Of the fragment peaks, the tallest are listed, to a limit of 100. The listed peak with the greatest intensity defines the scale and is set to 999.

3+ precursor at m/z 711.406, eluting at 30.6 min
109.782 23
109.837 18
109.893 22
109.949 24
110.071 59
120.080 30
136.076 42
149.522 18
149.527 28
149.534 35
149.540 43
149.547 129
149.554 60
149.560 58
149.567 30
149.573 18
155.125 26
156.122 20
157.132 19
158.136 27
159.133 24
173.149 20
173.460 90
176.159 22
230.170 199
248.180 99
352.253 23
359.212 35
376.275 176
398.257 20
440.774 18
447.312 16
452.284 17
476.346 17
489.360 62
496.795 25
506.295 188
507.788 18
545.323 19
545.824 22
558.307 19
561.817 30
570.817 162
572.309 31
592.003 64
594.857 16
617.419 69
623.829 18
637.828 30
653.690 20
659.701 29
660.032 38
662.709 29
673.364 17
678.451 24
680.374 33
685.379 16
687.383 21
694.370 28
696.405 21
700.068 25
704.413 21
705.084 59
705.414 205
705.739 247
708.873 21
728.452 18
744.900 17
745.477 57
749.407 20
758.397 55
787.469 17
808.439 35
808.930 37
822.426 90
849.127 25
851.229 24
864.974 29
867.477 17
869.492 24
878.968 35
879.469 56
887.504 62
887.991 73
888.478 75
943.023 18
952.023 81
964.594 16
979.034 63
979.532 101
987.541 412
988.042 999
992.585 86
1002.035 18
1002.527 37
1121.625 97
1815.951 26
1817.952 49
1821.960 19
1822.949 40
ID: [TMT6plex]-EK[TMT6plex]FEEMIQQIK[TMT6plex] and a sodium ion in place of a proton (+21.982 Da), position not fixed by the fragments 0.90
Protein: T-complex protein 1 subunit epsilon (CCT5, P48643) | Residues: 283-293 | Measured neutral mass: 2131.196 Da
Fragment annotation:
* 120.080 = Imm-F
* 230.170 = tag ion
* 359.212 = b1
* 376.275 = y1
* 489.360 = y2
* 496.795 = b4^2
* 561.817 = y7-H2O^2
* 570.817 = y7^2
* 572.309 = b5^2
* 592.003 = y10^3
* 617.419 = y3
* 637.828 = b6^2
* 694.370 = b7^2
* 708.873 = y9^2
* 728.452 = y4-NH3
* 745.477 = y4
* 758.397 = b8^2
* 822.426 = b9^2
* 878.968 = b10^2
* 879.469 = b10^2+i
* 887.504 = y10^2
* 964.594 = a4
* 992.585 = b4

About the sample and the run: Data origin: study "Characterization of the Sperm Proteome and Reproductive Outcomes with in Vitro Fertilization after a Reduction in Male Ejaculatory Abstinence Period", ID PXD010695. Sample origin: Homo sapiens. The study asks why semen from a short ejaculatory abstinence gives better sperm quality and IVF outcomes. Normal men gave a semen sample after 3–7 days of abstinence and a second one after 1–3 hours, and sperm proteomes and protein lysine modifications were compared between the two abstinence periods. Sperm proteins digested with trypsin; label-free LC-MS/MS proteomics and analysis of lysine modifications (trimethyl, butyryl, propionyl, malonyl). Recorded for this sample: material: sperm from semen; clinical group: normal. Digestion enzyme: trypsin. Mass spectrometer Orbitrap Fusion, fragmentation HCD.